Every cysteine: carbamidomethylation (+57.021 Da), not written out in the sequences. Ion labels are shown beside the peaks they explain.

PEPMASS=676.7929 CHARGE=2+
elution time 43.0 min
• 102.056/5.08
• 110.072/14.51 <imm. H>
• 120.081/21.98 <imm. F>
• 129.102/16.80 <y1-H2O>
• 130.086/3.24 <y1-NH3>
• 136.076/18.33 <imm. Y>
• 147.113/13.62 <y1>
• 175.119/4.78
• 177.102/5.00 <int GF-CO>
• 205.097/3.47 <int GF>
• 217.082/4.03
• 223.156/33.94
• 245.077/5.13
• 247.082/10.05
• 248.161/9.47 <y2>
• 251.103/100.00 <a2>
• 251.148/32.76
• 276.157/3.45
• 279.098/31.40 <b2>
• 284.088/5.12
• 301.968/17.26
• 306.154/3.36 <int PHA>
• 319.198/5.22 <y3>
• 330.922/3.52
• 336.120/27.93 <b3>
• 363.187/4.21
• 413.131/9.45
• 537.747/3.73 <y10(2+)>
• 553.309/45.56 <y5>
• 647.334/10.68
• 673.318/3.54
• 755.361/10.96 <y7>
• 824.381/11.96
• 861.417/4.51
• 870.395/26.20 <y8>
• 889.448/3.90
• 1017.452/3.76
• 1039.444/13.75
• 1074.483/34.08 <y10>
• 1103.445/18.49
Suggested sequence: DYGFDSDPHATK (confident, 99%)
Modified residues: none | Precursor error: +2.4 ppm | Intensity explained: 65% | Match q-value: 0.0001 | Precursor neutral mass: 1351.571 Da

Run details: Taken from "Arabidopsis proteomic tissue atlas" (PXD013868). Sample source (organism): Arabidopsis thaliana. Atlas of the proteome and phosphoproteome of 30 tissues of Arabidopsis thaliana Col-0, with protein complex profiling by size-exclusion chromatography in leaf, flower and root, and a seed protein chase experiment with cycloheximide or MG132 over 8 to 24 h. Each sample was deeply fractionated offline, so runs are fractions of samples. Digestion of the proteins employed trypsin. These are HCD spectra acquired on Q Exactive HF.